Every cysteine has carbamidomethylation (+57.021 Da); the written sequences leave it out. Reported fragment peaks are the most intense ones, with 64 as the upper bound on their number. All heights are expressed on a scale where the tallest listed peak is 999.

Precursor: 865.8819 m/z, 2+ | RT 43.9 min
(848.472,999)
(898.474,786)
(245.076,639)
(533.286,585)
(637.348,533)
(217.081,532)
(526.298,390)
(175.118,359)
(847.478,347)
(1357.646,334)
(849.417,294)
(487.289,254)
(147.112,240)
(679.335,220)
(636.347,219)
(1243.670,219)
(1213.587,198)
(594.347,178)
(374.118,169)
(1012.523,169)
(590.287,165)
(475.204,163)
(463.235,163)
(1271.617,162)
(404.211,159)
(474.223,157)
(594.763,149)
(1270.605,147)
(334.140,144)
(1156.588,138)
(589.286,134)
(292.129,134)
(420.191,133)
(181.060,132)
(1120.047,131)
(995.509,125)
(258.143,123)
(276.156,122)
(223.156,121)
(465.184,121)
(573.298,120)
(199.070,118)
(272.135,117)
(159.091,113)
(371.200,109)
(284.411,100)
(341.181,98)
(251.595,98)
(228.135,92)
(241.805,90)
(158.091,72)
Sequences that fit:
1. DEESGGGSNPFQHLEK 99%
Chemical formula: C72H107N21O29
Calculated monoisotopic mass: 1729.7544 Da
Bond coverage: 10 of 15
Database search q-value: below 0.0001
From protein: Coatomer subunit gamma-1 (COPG1, Q9Y678)
Protein positions: 9-24
Protein's organism: Homo sapiens
Peaks accounted for:
| m/z | ion |
|---|---|
| 147.112 | y1 |
| 217.081 | a2 |
| 245.076 | b2 |
| 258.143 | y2-H2O |
| 276.156 | y2 |
| 374.118 | b3 |
| 526.298 | y4 |
| 636.347 | y5-H2O |
| 679.335 | y13++ |
| 898.474 | y7 |
| 995.509 | y8-NH3 |
| 1012.523 | y8 |
| 1156.588 | y10 |
| 1213.587 | y11 |
| 1270.605 | y12 |
| 1271.617 | y12 isotope |
| 1357.646 | y13 |

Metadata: Sample organism: Homo sapiens. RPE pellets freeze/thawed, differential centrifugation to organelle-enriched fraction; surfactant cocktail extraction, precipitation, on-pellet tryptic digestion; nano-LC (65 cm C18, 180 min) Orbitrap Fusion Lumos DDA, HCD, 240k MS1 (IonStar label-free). Conditions of this sample: material: retinal pigment epithelium, organelle-enriched fraction; clinical group: early AMD (Minnesota Grading System stage 2). Digestion was done with trypsin. What were the spectra measured on? Orbitrap Fusion Lumos.